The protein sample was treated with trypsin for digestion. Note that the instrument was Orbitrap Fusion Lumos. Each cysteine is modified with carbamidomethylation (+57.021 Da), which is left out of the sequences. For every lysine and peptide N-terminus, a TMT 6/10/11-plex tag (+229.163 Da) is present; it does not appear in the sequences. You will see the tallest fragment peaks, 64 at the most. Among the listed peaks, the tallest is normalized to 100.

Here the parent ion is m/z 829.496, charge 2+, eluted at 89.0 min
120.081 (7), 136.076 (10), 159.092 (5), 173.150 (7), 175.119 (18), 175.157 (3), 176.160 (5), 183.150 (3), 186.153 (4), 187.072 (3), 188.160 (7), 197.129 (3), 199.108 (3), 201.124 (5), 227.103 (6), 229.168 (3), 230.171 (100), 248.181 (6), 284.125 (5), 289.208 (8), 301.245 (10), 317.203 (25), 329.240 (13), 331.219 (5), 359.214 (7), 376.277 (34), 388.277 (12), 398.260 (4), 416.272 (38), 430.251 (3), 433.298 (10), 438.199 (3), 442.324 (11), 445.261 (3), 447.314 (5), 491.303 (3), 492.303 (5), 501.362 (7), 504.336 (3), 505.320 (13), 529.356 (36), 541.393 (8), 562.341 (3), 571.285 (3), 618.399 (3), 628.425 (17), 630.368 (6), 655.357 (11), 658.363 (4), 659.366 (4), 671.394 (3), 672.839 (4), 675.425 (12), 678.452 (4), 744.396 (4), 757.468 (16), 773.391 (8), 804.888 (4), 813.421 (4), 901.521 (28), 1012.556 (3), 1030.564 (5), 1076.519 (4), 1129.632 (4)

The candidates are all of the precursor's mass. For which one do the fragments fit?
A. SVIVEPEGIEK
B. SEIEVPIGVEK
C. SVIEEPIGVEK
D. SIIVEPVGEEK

Candidate A, SVIVEPEGIEK. Matched b and y ions stand at 13 for A, 4 for B, 7 for C and 4 for D.

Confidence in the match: 99%
Ion assignments:
- y1, 376.28
- y2, 505.32
- y3, 618.40
- y4, 675.43
- y6, 901.52
- y7, 1030.56
- y8, 1129.63
- y10++, 671.39
- b1, 317.20
- b2, 416.27
- b3, 529.36
- b4, 628.43
- b5, 757.47
- y7-H2O, 1012.56
- b2-H2O, 398.26
- a1, 289.21
- a2, 388.28
- a3, 501.36
- int(EG), 187.07
- int(EP-CO), 199.11
- int(EP), 227.10
- int(PEG), 284.13
- whole tag, 230.17